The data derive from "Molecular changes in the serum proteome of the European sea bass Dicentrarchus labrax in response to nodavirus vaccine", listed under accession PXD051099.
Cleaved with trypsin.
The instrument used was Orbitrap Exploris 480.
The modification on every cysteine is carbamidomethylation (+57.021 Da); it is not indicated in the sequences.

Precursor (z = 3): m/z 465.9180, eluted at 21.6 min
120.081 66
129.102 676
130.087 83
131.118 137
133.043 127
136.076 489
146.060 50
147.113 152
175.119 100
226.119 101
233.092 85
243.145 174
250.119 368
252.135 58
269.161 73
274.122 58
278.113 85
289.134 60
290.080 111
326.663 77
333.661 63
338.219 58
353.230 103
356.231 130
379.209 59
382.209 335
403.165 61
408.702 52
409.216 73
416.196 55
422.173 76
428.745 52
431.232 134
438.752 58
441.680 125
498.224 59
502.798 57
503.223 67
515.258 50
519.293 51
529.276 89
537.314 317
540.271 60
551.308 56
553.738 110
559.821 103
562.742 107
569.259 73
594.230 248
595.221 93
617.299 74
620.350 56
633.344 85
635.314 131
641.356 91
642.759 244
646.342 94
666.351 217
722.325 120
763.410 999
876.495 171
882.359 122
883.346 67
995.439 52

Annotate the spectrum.
147.113  y1 +K
537.314  y4 +AYR
269.161  y4²⁺
666.351  y5 +E
763.410  y6 +P
382.209  y6²⁺
876.495  y7 +L
438.752  y7²⁺
502.798  y8²⁺ +K
559.821  y9²⁺ +N
641.356  y10²⁺ +Y
278.113  b2 +NY
633.344  b5 +NKL
129.102  y1-H2O
130.087  y1-NH3
551.308  y9-NH3²⁺
503.223  b4-NH3
250.119  a2
243.145  int. NK
356.231  int. NKL
519.293  int. YNKL
136.076  imm. Y

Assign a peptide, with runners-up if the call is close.
NYNKLPEAYRK (99%)
Likely co-fragmented peptide: LCELCKGDCSR (3+, m/z 466.54): y1 175.119, b2 274.122, b3 403.165, y5 594.230, y6 722.325, y7 882.359, y8 995.439